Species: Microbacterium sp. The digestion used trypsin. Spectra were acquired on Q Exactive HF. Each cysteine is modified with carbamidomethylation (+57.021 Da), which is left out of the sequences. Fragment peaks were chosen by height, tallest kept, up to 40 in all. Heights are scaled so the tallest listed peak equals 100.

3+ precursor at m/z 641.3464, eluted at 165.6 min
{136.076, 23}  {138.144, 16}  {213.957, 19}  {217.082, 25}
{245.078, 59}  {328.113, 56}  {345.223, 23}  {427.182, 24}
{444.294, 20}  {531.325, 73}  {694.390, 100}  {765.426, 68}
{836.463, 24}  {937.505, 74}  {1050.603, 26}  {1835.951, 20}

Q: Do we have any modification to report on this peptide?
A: No, there is none to report.

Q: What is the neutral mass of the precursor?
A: 1921.017 Da, the result of (m/z minus 1.00728) times 3.

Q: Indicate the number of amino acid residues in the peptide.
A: The peptide has 18 residues.

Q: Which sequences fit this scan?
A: DETVLNTVLTAAYSVLGR
How sure: 99%

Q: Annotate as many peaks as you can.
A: y(6) (694.390); y(9) (937.505); y(5) (531.325); y(7) (765.426); b(2) (245.078); b(3)-H2O (328.113); y(10) (1050.603); a(2) (217.082); y(8) (836.463); b(4)-H2O (427.182); Imm-Y (136.076); y(3) (345.223); y(4) (444.294)

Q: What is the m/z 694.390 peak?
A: Ion: y(6). m/z: 694.390. Corresponds to the last 6 residues (YSVLGR), charge 1+.

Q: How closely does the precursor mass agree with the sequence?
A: Calculation gives m/z 641.3458, hence an error of +0.9 ppm.

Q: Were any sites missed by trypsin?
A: There are none.

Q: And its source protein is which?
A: ABC transporter ATP-binding protein (NMQ05_08180, A0ACD4BAW6, Microbacterium maritypicum), residues 94 to 111; it is shared, with other genes numbering 1.